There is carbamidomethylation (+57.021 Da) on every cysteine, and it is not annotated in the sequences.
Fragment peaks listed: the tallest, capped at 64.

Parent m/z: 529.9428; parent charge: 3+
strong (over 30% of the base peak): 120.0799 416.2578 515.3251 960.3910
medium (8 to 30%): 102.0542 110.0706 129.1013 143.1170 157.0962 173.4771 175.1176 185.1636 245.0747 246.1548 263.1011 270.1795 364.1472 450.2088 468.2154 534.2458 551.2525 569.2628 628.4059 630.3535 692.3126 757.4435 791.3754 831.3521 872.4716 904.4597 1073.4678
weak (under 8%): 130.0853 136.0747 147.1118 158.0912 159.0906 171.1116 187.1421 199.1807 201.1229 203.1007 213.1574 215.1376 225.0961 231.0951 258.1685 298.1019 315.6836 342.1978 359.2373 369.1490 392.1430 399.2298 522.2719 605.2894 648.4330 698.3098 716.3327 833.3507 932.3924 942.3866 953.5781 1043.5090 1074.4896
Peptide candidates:
#1 HSGSVTFDEIVGIAR 99%
Elemental formula: C69H110N20O23
Monoisotopic mass: 1586.8053 Da
Bond coverage: 12 of 14
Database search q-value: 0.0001
Matched peaks: {"Imm-E": 102.05, "Imm-H": 110.07, "Imm-F": 120.08, "int(VG-28)": 129.10, "int(GI-28)": 143.12, "int(VG)": 157.10, "y1-17": 158.09, "int(GI)": 171.11, "y1": 175.12, "int(IV-28)": 185.16, "int(VT)": 201.12, "int(IV)": 213.16, "b2": 225.10, "int(DE)": 245.07, "y2": 246.15, "y5^2": 258.17, "int(FD)": 263.10, "int(IVG)": 270.18, "int(EIV)": 342.20, "y3": 359.24, "int(TFD)": 364.15, "b4": 369.15, "int(FDE)": 392.14, "y4-17": 399.23, "y4": 416.26, "b5-18": 450.21, "b5": 468.22, "y5": 515.33, "b6-18": 551.25, "b6": 569.26, "y6": 628.41, "b7-18": 698.31, "b7": 716.33, "y7": 757.44, "b8": 831.35, "y8": 872.47, "b9-18": 942.39, "b9": 960.39, "b10": 1073.47}

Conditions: Species of origin: Labeo rohita. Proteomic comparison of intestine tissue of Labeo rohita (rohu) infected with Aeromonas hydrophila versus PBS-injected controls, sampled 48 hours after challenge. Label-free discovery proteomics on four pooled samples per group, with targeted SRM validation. Sample conditions: material: intestine tissue; treatment: vehicle (PBS injection); time: 48 hours post infection. Peptides were generated by digestion with trypsin. Mass spectrometer: Orbitrap Fusion. Fragmentation method: HCD.